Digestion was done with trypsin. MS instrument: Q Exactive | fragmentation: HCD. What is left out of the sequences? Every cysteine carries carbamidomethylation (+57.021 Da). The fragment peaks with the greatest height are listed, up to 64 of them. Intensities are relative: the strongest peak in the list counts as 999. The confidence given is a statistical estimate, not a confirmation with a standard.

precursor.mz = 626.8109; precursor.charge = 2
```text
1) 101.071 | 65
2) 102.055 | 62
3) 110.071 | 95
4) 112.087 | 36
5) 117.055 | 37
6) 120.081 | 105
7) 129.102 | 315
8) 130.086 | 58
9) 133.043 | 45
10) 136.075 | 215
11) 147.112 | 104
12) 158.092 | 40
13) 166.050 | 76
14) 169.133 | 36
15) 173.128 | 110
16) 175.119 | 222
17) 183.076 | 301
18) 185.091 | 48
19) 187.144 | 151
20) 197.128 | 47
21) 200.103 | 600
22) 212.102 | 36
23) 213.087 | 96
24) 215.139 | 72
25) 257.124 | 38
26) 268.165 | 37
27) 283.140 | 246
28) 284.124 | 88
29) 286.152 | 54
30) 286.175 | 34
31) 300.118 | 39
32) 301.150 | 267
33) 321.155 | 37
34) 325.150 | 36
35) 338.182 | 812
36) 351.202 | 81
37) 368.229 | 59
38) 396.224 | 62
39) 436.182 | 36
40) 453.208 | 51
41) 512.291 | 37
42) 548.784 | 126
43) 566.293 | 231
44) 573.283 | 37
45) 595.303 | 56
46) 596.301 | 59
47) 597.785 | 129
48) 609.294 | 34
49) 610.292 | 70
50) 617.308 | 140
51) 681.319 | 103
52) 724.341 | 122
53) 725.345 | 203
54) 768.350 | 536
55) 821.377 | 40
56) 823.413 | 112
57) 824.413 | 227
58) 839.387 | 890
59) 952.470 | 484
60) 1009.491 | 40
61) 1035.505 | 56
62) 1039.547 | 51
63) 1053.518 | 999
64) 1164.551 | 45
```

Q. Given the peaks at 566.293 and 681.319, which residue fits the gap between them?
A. The spacing of 115.026 matches aspartate (D), whose residue mass is 115.027.

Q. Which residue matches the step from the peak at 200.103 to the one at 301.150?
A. The gap equals 101.047 and corresponds to threonine (T), which has a residue mass of 101.048.

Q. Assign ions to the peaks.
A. 175.119 is y1 +R, 338.182 is y2 +Y, 453.208 is y3 +D, 566.293 is y4 +L, 681.319 is y5 +D, 768.350 is y6 +S, 839.387 is y7 +A, 952.470 is y8 +L, 1053.518 is y9 +T, 200.103 is b2 +AQ, 301.150 is b3 +T, 158.092 is y1-NH3, 321.155 is y2-NH3, 436.182 is y3-NH3, 821.377 is y7-H2O, 1035.505 is y9-H2O, 1164.551 is y10-NH3, 183.076 is b2-NH3, 283.140 is b3-H2O, 284.124 is b3-NH3, 396.224 is b4-H2O, 187.144 is int(TL-CO), 197.128 is int(TL-H2O), 215.139 is int(TL), 268.165 is int(TLA-H2O), 286.175 is int(TLA), 101.071 is imm(Q), 112.087 is imm(R-NH3), 136.075 is imm(Y)

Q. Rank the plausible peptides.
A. AQTLASDLDYR
Probability: 0.99

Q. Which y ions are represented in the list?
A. y1, y2, y3, y4, y5, y6, y7, y8 and y9.

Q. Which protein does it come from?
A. Nebulin-related-anchoring protein (NRAP, Q86VF7), residues 643 to 653.

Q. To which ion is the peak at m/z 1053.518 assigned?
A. m/z 1053.518 is identified as y9, representing the last 9 residues (TLASDLDYR), charge 1+.